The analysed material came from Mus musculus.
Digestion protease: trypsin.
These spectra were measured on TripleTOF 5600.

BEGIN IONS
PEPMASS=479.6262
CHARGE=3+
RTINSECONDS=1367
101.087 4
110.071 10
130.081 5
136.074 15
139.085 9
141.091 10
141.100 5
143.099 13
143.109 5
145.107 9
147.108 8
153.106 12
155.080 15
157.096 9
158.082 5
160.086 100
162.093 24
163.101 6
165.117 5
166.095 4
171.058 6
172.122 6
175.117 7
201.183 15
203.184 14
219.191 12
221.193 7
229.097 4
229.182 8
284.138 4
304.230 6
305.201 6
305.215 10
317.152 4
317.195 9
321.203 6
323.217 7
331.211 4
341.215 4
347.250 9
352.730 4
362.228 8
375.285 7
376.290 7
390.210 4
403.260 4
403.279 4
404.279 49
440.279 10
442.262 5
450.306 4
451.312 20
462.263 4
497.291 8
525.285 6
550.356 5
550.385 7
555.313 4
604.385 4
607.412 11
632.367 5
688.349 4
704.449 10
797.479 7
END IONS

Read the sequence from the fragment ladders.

Precursor m/z 479.6262 at 3+ works out to 1435.857 Da neutral mass.

In the y series, reading runs from the C-terminus and begins at water plus a proton (19.018):
y1 451.312: +432.294 = K(+304.21)
y2 550.385: +99.073 = V
y3 607.412: +57.027 = G
y4 704.449: +97.037 = P
From: last y ion; to: whole peptide (MH+); difference: 732.42 = a gap that this step does not resolve

In the b series, reading runs from the N-terminus and begins at a proton (1.007):
b1 404.279: +403.272 = V with the terminal +304.21
b3 632.367: +228.088 = possibly M + P, or N + N (order not shown)

Across the two ladders, b 632.367 to the complement of y 704.449: 101.06 = T

Combined: (itraq8)-V<228.088>TPGVK(itraq8). These steps give only the mass of each gap.

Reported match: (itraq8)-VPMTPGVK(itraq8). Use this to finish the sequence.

PM accounts for the 228.088 gap (calc. 228.093).
Peptide mass: 1435.868 Da (calculated).

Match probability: 99%
Annotated peaks:
* 352.730 = y4(2+)
* 376.290 = a1
* 403.260 = y5(2+)
* 404.279 = b1
* 451.312 = y1
* 550.385 = y2
* 604.385 = a3
* 607.412 = y3
* 632.367 = b3
* 704.449 = y4